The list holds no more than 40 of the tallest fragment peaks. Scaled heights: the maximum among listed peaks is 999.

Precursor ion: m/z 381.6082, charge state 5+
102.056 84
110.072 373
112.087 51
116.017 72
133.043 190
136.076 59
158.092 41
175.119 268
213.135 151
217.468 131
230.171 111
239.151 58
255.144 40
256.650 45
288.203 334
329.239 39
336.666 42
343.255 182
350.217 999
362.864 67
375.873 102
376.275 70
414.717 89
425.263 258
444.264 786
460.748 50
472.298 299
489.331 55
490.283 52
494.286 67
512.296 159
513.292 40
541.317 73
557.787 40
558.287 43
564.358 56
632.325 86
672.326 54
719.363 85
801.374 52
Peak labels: {"102.056": "E immonium", "110.072": "H immonium", "112.087": "R-17 immonium", "136.076": "Y immonium", "158.092": "y1-17", "175.119": "y1", "230.171": "cleaved tag", "288.203": "y2", "460.748": "b6^2+", "557.787": "b8^2+", "558.287": "b8^2+ isotope"}
Ranked matches:
  (tmt)-QRPGHDGHPEYLIR: 0.90
PTMs: a TMT 6/10/11-plex tag on the N-terminus
Monoisotopic mass: 1903.0016 Da
Precursor mass error: +1.6 ppm
Bonds covered: 4 of 13
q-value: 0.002
Protein: Cullin-9 (Cul9, A0A0G2K652)
Residues: 28-41
Precursor neutral mass: 1903.005 Da
Looks chimeric with: (tmt)-IEC(cam)SHIR, charge 3, m/z 381.88; its peaks: y3 425.263, b2 472.298, y4 512.296, b3 632.325, y5 672.326, b4 719.363

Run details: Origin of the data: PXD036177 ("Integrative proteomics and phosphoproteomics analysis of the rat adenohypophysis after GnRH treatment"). Sample origin: Rattus norvegicus. The sample: material: adenohypophysis; multiplexed conditions: negative control and GnRH (gonadorelin) treated. The proteins were cleaved with trypsin. Fragmentation: HCD; instrument: Q Exactive HF.